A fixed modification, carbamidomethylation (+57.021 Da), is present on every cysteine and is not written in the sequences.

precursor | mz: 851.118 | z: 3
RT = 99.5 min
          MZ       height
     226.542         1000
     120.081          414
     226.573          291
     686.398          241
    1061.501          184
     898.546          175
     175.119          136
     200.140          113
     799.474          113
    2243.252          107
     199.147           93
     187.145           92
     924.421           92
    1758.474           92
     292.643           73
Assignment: NLEETLSIFGEYGTVVIGGLAVNR - 60%; else something unlisted - 40%
Fragment annotation:
y1 175.119
y7 686.398
y8 799.474
y9 898.546
a2 200.140
imm. F 120.081

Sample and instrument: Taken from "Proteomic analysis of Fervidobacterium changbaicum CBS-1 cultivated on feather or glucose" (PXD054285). Sample organism: Fervidobacterium changbaicum. Experimental condition: strain: CBS-1; genome: CP026721. Enzymatic digestion was performed using trypsin. What were the spectra measured on? Orbitrap Exploris 480.